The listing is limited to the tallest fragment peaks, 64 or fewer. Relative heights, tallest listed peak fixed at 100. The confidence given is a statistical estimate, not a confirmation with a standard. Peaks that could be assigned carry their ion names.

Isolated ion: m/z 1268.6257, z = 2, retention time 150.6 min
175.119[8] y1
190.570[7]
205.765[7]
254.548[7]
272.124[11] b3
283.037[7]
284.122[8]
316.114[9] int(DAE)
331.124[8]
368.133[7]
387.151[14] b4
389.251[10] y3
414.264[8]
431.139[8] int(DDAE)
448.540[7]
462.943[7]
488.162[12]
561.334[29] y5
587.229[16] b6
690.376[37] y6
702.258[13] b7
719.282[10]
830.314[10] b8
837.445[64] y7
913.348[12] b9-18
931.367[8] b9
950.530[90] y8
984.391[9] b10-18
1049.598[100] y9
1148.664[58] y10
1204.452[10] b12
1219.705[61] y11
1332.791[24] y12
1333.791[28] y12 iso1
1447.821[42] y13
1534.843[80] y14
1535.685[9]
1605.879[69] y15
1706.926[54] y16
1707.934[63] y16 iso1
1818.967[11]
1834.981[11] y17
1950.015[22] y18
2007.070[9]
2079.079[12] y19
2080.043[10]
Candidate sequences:
#1 VGDDAEDQTASDLAVVLFETATLR - secure
Theoretical neutral mass: 2535.2340 Da | Error: +1.1 ppm | Backbone bonds with an ion: 19 of 23 | Observed mass: 2535.237 Da

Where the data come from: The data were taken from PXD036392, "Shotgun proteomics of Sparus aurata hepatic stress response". The biological source of the sample is Sparus aurata. Sample conditions: material: liver; trial: net handling; time: 45 days. Digestion protease: trypsin. MS instrument: Q Exactive.